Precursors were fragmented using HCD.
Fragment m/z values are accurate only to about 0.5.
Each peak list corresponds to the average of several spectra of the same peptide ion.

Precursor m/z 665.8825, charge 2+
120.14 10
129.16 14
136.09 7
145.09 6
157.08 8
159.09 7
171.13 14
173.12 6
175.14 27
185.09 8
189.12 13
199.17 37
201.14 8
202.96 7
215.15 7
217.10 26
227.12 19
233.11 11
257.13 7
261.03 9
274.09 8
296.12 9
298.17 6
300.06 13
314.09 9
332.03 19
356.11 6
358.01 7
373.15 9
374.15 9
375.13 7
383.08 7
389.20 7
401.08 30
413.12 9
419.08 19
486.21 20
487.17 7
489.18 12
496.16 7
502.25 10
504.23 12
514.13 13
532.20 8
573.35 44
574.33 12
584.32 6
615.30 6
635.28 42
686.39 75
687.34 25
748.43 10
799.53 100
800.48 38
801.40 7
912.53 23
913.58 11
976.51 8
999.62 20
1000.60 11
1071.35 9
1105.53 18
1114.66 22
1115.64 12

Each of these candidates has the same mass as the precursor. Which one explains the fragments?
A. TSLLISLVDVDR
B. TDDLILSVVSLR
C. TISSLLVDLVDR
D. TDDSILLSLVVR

Option D, TDDSILLSLVVR.

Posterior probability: 99%
Labelled peaks:
157.08 y1-H2O
175.14 y1
189.12 a2
199.17 b2-H2O
217.10 b2
257.13 y2-NH3
274.09 y2
314.09 b3-H2O
332.03 b3
356.11 y3-NH3
373.15 y3
401.08 b4-H2O
419.08 b4
486.21 y4
487.17 y4 M+1
504.23 a5
514.13 b5-H2O
532.20 b5
573.35 y5
574.33 y5 M+1
615.30 y11 2+
686.39 y6
687.34 y6 M+1
799.53 y7
800.48 y7 M+1
912.53 y8
913.58 y8 M+1
999.62 y9
1000.60 y9 M+1
1114.66 y10
1115.64 y10 M+1